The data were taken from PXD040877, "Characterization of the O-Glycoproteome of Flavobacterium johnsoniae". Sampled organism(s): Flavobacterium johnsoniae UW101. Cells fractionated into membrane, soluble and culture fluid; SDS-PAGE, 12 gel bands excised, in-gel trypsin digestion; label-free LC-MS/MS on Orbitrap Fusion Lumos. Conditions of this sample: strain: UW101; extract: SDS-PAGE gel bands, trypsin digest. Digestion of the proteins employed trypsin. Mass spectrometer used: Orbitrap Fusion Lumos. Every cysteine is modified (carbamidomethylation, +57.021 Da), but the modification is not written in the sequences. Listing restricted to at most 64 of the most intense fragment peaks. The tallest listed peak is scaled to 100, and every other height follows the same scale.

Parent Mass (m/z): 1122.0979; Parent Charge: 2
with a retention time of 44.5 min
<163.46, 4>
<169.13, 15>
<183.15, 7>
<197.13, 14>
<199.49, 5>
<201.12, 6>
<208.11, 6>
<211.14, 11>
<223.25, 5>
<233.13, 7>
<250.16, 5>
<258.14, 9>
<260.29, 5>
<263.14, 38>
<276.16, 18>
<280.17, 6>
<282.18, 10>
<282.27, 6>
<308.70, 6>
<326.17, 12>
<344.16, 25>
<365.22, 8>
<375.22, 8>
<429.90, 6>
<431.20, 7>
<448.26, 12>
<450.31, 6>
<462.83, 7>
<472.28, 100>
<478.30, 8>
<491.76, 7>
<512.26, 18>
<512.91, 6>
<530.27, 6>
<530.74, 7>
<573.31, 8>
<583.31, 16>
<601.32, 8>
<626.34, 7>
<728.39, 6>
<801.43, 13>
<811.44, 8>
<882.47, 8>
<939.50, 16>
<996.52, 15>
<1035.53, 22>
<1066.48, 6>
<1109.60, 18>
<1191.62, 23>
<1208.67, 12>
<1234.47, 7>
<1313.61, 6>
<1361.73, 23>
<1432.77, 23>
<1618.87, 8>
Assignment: LPAPVM[Oxidation]SVAGLGVSFTVEPVEK (99%)
Modifications: oxidation on M6; Chemical formula: C102H167N23O31S; Calculated monoisotopic mass: 2242.1919 Da; Cleavages seen: 15 of 21; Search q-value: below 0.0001; Source protein: Uncharacterized protein (Fjoh_3953, A5FCV8); Neutral mass: 2242.181 Da
Peak annotations: 169.13 -> int. PV-CO | 183.15 -> a2 | 197.13 -> int. PV | 201.12 -> int. TV | 211.14 -> b2 | 258.14 -> y2-H2O | 276.16 -> y2 | 282.18 -> b3 | 326.17 -> int. VEP | 344.16 -> int. PVM[Oxidation] | 365.22 -> int. PAPV | 375.22 -> y3 | 431.20 -> int. PVM[Oxidation]S | 450.31 -> a5 | 472.28 -> y4 | 478.30 -> b5 | 512.26 -> int. PAPVM[Oxidation] | 530.27 -> int. PVM[Oxidation]SV | 583.31 -> y5-H2O | 601.32 -> y5 | 801.43 -> y7 | 811.44 -> b8 | 882.47 -> b9 | 939.50 -> b10 | 1035.53 -> y9 | 1109.60 -> b12 | 1191.62 -> y11 | 1208.67 -> b13 | 1361.73 -> y13 | 1432.77 -> y14 | 1618.87 -> y16